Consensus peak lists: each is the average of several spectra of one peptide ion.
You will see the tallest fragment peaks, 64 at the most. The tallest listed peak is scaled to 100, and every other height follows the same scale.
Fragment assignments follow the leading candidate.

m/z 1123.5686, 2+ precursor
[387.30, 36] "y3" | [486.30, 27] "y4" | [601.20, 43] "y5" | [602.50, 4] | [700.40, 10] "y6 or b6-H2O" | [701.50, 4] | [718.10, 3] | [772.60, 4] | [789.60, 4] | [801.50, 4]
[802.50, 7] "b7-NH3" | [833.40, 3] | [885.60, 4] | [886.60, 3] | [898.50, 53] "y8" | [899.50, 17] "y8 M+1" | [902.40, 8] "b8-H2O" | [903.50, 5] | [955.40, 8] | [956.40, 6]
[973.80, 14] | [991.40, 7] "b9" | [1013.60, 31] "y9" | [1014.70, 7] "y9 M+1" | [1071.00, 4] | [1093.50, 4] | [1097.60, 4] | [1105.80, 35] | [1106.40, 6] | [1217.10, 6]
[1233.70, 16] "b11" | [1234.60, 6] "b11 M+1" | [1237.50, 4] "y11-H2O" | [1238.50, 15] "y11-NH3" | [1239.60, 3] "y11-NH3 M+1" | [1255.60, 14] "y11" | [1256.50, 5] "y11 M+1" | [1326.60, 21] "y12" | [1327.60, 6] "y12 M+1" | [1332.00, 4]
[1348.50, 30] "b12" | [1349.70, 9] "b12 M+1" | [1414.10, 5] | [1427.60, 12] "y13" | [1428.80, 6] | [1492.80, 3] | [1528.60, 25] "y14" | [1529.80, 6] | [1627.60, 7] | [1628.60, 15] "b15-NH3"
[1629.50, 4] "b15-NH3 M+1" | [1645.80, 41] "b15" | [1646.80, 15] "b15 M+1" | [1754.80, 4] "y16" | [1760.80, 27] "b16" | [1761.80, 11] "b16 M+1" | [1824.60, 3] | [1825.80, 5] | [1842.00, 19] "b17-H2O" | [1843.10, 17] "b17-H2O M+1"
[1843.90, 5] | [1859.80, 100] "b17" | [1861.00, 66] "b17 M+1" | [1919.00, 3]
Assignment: NTLYLITTAQNDPTVDVPDR
Chance of being right: 99%
Calculated monoisotopic mass: 2245.1226 Da
Bonds covered: 10 of 19
Residues whose order the peaks leave open: N1-Y4, Q10-N11, P13-V15, P18-R20

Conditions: Organism(s): Schizosaccharomyces pombe. The experiment used CID for fragmentation. The fragment scans are low resolution (about ±0.5 m/z).